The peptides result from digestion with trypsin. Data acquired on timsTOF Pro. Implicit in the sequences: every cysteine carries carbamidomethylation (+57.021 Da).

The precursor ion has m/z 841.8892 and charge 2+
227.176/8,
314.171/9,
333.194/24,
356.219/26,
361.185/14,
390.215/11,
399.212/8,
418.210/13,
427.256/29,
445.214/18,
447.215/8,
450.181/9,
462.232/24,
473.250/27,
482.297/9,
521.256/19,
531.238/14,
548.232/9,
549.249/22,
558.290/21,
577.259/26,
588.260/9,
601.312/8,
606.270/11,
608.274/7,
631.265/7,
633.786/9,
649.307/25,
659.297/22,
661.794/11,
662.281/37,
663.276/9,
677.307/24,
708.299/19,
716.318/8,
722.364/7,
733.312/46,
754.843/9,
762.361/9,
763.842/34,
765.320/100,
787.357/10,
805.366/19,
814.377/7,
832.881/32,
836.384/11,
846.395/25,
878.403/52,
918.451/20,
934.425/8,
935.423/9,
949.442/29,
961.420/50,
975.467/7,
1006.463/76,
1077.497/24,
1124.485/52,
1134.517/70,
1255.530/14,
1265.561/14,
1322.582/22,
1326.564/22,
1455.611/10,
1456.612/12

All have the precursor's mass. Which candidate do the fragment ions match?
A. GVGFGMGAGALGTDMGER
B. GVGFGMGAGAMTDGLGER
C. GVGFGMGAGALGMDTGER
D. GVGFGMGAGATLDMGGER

Answer: C
How many b and y ions does each candidate match? 19 for A, 15 for B, 21 for C and 15 for D.

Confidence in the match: very strong
Peak annotations: 765.320: y7 | 1006.463: y10 | 1134.517: y12 | 878.403: y8 | 763.842: y16 2+ | 832.881: prec-H2O 2+ | 949.442: y9 | 577.259: y5 | 1077.497: y11 | 462.232: y4 | 333.194: a4 | 677.307: b8 | 549.249: b6 | 1322.582: b15 | 659.297: b8-H2O | 918.451: b11 | 521.256: a6 | 708.299: y6 | 805.366: b10 | 1265.561: y13 | 361.185: b4 | 531.238: b6-H2O | 418.210: b5 | 390.215: a5 | 661.794: y14 2+ | 606.270: b7 | 787.357: b10-H2O | 754.843: y16-H2O 2+ | 588.260: b7-H2O | 716.318: b9-H2O | 975.467: b12
Probable second peptide in the scan: IIEAMYDLANEEDR (2+, m/z 841.39): 227.176: b2 | 356.219: b3 | 427.256: b4 | 548.232: y4 | 733.312: y6 | 836.384: b7 | 846.395: y7 | 961.420: y8 | 1124.485: y9 | 1255.530: y10 | 1326.564: y11 | 1455.611: y12